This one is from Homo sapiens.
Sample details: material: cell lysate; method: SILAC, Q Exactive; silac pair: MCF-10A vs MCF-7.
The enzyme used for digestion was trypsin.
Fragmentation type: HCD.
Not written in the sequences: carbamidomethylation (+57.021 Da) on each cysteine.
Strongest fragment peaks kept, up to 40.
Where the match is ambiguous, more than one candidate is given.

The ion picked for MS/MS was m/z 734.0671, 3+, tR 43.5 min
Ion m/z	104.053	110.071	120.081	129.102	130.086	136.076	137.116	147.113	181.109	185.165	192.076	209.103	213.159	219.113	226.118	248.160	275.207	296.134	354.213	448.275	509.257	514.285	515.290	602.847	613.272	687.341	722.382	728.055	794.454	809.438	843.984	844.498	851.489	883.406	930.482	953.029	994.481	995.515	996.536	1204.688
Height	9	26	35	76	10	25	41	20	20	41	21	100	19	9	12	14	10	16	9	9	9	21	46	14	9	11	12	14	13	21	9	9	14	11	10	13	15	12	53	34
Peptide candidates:
1) AHSSMVGVNLPQKAGGFLMKK: 0.90
Modified residues: none | Formula: C97H162N28O26S2 | Precursor mass error: +6.3 ppm | Intensity explained: 60% | Protein match: Phosphoglycerate kinase 1 (PGK1, P00558) | Position in protein: 172-192 | Species: Homo sapiens | Observed mass: 2199.179 Da | Residues whose order the peaks leave open: A1-H2, S4-M5, G7-N9, P11-K13, A14-M19
Fragment assignments:
immonium M 104.053
immonium H 110.071
immonium F 120.081
y1-H2O 129.102
y1-NH3 130.086
y1 147.113
a2 181.109
b2 209.103
internal PQ 226.118
y2 275.207
b3 296.134
internal PQK 354.213
y11++ 602.847
b6 613.272
parent-H2O+++ 728.055
y15++ 794.454
y16++ 843.984
y8 851.489
b9 883.406
y18++ 953.029
y19++ 996.536
y11 1204.688